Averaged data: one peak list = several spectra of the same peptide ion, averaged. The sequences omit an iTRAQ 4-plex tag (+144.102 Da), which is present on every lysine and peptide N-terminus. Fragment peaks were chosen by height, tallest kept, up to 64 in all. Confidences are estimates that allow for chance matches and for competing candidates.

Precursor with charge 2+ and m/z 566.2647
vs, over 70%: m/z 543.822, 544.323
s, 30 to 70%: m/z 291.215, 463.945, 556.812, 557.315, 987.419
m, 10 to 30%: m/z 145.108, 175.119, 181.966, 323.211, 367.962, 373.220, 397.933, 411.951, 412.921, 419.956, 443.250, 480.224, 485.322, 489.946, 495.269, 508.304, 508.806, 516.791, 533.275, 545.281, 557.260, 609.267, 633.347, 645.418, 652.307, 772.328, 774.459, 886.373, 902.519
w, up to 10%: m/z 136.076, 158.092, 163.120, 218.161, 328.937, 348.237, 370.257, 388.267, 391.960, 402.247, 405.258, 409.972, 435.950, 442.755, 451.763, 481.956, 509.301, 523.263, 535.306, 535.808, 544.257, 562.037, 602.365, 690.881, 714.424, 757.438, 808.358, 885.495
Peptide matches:
- TNYESSMR, firm
Elemental formula: C43[13C]3H74N13[15N]O17S; Calculated monoisotopic mass: 1130.5148 Da; Explained intensity: 18%
Fragment assignments:
- 175.119: y1
- 480.224: y4
- 609.267: y5
- 772.328: y6
- 886.373: y7
- 523.263: b3
- 652.307: b4
- 158.092: y1-NH3
- 808.358: b6-H2O
- 218.161: a1
- 495.269: a3
- 557.260: precursor-H2O++
- 136.076: Y immonium
- 145.108: cleaved tag

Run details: The sample was prepared from Plasmodium falciparum. Peptide fragmentation: HCD.